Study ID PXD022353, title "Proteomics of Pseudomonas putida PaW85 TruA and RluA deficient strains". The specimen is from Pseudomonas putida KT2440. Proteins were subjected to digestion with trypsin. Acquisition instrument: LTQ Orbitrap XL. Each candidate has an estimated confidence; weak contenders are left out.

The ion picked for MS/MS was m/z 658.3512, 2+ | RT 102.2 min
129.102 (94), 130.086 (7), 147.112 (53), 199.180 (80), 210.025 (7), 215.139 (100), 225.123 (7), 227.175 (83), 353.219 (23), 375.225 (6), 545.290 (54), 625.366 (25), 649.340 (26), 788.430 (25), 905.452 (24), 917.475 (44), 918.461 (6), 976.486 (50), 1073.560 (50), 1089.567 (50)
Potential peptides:
1. ELGVEYHIVEK - very high
Calculated mass: 1314.6820 Da; Mass error: +4.5 ppm; Share of listed intensity explained: 54%; Bond coverage: 6 of 10; Organism: Pseudomonas putida; Observed mass: 1314.688 Da; Order not shown by the fragments: E1-L2, G3-V4, H7-I8, V9-E10
Peak identities:
129.102 94 y(1)-H2O
130.086 7 y(1)-NH3
147.112 53 y(1)
199.180 80 ?
210.025 7 ?
215.139 100 a(2)
225.123 7 b(2)-H2O
227.175 83 ?
353.219 23 ?
375.225 6 y(3)
545.290 54 ?
625.366 25 y(5)
649.340 26 parent-H2O(2+)
788.430 25 y(6)
905.452 24 ?
917.475 44 y(7)
918.461 6 ?
976.486 50 ?
1073.560 50 y(9)
1089.567 50 ?